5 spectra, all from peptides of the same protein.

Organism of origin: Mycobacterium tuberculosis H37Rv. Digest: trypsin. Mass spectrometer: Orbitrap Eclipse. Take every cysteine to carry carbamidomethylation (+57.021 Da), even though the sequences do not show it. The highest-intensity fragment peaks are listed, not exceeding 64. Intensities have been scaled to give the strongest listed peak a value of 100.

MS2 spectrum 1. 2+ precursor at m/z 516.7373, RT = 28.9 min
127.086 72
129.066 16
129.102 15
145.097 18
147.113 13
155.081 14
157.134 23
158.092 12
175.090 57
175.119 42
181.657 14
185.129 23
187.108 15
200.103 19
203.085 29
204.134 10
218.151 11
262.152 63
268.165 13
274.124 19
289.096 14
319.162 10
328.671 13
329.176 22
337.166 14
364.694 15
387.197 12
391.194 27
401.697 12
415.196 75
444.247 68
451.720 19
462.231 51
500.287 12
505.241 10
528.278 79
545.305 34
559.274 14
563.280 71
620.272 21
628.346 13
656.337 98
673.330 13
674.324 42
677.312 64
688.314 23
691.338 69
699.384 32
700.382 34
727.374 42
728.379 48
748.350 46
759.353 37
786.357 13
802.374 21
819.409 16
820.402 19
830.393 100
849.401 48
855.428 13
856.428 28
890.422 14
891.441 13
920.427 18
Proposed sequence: AMAAEDPEAK 99%
Assigned peaks:
y1 +K 147.11
y2 +A 218.15
y4 +PE 444.25
y5 +D 559.27
y6 +E 688.31
y7 +A 759.35
y8 +A 830.39
b2 +AM 203.09
b3 +A 274.12
y1-H2O 129.10
a2 175.09
Probable second peptide in the scan: REELQAQQTAESR, 3+, precursor 515.93. Ions: y1 175.12, y2 262.15, y3 391.19, b3 415.20, y4 462.23, b4 528.28, y5 563.28, b5 656.34, y6 691.34, b6 727.37

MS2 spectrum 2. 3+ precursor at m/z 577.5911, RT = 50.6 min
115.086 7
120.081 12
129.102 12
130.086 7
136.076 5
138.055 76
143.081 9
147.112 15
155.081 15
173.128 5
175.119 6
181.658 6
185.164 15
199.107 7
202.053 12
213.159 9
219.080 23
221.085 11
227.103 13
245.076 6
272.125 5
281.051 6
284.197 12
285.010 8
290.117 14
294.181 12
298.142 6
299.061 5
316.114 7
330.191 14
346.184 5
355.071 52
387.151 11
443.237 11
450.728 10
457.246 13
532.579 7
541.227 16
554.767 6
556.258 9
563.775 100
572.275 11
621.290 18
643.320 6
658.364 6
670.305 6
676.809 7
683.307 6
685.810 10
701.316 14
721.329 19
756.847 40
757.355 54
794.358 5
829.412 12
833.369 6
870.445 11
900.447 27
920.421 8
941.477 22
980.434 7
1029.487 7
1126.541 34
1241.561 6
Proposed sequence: AM[+15.9949]AAEDPEAKEDYFK 99%
Assigned peaks:
y1 +K 147.11
y2 +F 294.18
y3 +Y 457.25
y4 +D 572.28
y5 +E 701.32
y6 +K 829.41
y7 +A 900.45
y7^2+ 450.73
y8 +E 1029.49
y9 +P 1126.54
y9^2+ 563.78
y10 +D 1241.56
y10^2+ 621.29
y11^2+ +E 685.81
y12^2+ +A 721.33
y13^2+ +A 756.85
b2 +AM[+15.9949] 219.08
b3 +A 290.12
y1-H2O 129.10
y1-NH3 130.09
y5-H2O 683.31
y9-H2O^2+ 554.77
y11-H2O^2+ 676.81
b2-CH4SO 155.08
b6-CH4SO 541.23
p-CH4SO^3+ 556.26
int AA-CO 115.09
int AA 143.08
int PE-CO 199.11
int PE 227.10
int ED 245.08
int AAE 272.13
int PEA 298.14
int AED 316.11
int AAED 387.15
int PEAKED 670.31
Imm-F 120.08
Imm-Y 136.08
Probable second peptide in the scan: VIAINAEPNGR, 2+, precursor 577.32. Ions: y1 175.12, b2 213.16, b3 284.20, y3 346.18, y4 443.24, y6 643.32, y7 757.36, y8 870.45, y9 941.48

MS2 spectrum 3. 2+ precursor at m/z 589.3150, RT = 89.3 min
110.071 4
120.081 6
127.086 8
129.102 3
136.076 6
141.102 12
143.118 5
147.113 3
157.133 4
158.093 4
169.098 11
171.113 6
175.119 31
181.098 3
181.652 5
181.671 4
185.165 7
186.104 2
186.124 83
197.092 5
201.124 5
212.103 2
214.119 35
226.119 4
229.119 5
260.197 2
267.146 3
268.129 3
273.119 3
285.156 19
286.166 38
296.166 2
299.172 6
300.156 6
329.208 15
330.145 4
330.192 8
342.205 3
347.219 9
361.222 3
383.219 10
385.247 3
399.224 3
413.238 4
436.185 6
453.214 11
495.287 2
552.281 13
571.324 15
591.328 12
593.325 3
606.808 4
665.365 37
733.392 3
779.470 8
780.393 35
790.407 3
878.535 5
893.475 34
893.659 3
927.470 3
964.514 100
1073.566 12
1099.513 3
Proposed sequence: NVALDLVYDR 99%
Assigned peaks:
y1 +R 175.12
y3 +YD 453.21
y4 +V 552.28
y5 +L 665.37
y6 +D 780.39
y7 +L 893.48
y8 +A 964.51
b2 +NV 214.12
b3 +A 285.16
y1-NH3 158.09
y2-NH3 273.12
y3-NH3 436.19
b2-NH3 197.09
b3-H2O 267.15
b3-NH3 268.13
a2 186.12
int VA-CO 143.12
int VA 171.11
int LD-CO 201.12
int LD 229.12
int ALD 300.16
int LDL 342.21
int VALD 399.22
int ALDL 413.24
Imm-Y 136.08

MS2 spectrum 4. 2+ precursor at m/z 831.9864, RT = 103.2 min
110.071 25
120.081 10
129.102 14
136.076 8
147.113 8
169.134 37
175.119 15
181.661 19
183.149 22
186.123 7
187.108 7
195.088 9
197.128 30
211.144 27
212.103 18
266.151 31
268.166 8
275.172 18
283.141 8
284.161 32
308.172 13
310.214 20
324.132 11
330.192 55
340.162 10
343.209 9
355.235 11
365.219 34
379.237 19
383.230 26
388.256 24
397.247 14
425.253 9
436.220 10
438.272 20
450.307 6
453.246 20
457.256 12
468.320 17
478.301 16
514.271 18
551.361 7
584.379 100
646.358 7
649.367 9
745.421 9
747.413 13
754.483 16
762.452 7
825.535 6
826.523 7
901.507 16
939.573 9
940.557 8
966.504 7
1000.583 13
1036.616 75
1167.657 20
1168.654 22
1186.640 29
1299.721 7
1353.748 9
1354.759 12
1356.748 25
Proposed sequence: IPVSVMPNAGLPVLGAK 99%
Assigned peaks:
y1 +K 147.11
y3 +GA 275.17
y4 +L 388.26
y6 +PV 584.38
y8 +GL 754.48
y10 +NA 939.57
y11 +P 1036.62
y12 +M 1167.66
y14 +SV 1353.75
b2 +IP 211.14
b3 +V 310.21
b4 +S 397.25
b10 966.50
y1-H2O 129.10
b4-H2O 379.24
b5-H2O 478.30
a2 183.15
int PVS-H2O 266.15
int GLP 268.17
int PNA 283.14
int PVS 284.16
int PNAG 340.16
int PVSV 383.23
int PVLGA 438.27
int PNAGL 453.25
int PVSVM 514.27
y12 13C 1168.65
y14 13C 1354.76
Probable second peptide in the scan: VAHGIGEVSEAALALAR, 2+, precursor 832.46. Ions: y1 175.12, b3 308.17, y9 901.51, y10 1000.58, y12 1186.64, y13 1299.72, y14 1356.75

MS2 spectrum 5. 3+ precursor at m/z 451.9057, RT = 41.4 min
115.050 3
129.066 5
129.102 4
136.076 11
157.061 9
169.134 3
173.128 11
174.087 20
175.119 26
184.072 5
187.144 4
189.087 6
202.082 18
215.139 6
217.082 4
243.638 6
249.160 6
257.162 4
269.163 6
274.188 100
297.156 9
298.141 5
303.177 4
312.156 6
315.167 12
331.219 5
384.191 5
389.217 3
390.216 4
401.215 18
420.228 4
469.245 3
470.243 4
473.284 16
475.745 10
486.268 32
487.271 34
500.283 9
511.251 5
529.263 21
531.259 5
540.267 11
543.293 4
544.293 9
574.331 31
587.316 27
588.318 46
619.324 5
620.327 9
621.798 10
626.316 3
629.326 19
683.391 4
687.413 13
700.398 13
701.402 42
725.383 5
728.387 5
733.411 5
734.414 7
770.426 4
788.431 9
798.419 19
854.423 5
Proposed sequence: KAAEEPVEVPER 99%
Assigned peaks:
y1 +R 175.12
y3 +PE 401.22
y4 +V 500.28
y5 +E 629.33
y5^2+ 315.17
b5 529.26
b6 +P 626.32
b7 +V 725.38
b8 +E 854.42
y3-NH3 384.19
b5-H2O 511.25
Probable second peptide in the scan: NSLTPDVR, 2+, precursor 451.24. Ions: b2 202.08, y2 274.19, y3 389.22, y4 486.27, y5 587.32, y6 700.40

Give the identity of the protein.
Methionine synthase (metH, O33259).

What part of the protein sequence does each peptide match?
IPVSVMPNAGLPVLGAK (251-267), NVALDLVYDR (599-608), KAAEEPVEVPER (896-907), AMAAEDPEAK (1114-1123), AMAAEDPEAKEDYFK (1114-1128).

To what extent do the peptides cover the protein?
54 of the 1192 residues, or 5%.